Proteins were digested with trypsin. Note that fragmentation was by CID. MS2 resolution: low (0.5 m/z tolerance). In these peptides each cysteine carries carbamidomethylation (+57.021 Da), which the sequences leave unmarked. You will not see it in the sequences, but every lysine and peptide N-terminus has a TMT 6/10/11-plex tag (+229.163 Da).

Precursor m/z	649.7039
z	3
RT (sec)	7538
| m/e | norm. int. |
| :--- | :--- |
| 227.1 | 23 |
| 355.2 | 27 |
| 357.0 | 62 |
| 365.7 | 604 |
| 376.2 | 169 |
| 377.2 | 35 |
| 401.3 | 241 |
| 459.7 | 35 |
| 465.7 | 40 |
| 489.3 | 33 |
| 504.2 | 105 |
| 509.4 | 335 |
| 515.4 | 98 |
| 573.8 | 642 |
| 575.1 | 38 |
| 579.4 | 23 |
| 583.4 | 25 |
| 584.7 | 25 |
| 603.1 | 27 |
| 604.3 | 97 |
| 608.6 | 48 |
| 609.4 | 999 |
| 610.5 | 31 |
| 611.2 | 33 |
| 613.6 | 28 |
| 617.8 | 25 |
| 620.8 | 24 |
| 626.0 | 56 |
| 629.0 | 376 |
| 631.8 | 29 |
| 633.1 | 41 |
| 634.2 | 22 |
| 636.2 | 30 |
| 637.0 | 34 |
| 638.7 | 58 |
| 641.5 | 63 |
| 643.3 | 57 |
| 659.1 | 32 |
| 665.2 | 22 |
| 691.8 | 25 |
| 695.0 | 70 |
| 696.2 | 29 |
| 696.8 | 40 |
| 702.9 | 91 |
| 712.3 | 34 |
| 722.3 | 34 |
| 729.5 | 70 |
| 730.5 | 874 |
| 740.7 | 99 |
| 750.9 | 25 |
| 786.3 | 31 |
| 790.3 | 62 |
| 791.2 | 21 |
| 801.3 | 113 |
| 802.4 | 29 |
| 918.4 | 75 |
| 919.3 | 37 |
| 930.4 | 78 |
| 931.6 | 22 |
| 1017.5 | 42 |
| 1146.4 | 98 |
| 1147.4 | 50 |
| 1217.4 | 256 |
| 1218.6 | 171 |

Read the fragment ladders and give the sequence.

The precursor appears at m/z 649.7039 with charge 3+; its neutral mass is 1946.090 Da.

y fragments, read from the C-terminus, starting with one water and one proton (19.018):
y1 376.2: +357.2 = K(+229.16)
y2 504.2: +128.0 = Q
y3 633.1: +128.9 = E
y4 730.5: +97.4 = P
y5 801.3: +70.8 = A
y6 930.4: +129.1 = E
Final y -> MH+: 1016.7 = an unresolved gap

Starting from a proton (1.007), the b series reads from the N-terminus:
b(n) 790.3: +789.3 = an unresolved gap
b(n) 918.4: +128.1 = Q
b(n) 1017.5: +99.1 = V
b(n) 1146.4: +128.9 = E
b(n) 1217.4: +71.0 = A

From these steps alone: [gap 789.3]QVEAPEQK.

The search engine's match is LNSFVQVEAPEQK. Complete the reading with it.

789.3 Da is [+229.1629]-LNSFV, whose residues add up to 789.459.
Whole peptide: calculated 1946.088 Da, measured 1946.090.

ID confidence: 99%
Fragment matches:
y4^2	365.7
y1	376.2
y1 13C	377.2
y5^2	401.3
b6^2	459.7
y6^2	465.7
y2	504.2
b7^2	509.4
y7^2	515.4
b8^2	573.8
y8^2	579.4
b9^2	609.4
y9^2	629.0
y3	633.1
y3 13C	634.2
y4-H2O	712.3
b11^2	722.3
y4	730.5
b12^2	786.3
b5	790.3
b5 13C	791.2
y5	801.3
y5 13C	802.4
b6	918.4
b6 13C	919.3
y6	930.4
y6 13C	931.6
b7	1017.5
b8	1146.4
b8 13C	1147.4
b9	1217.4
b9 13C	1218.6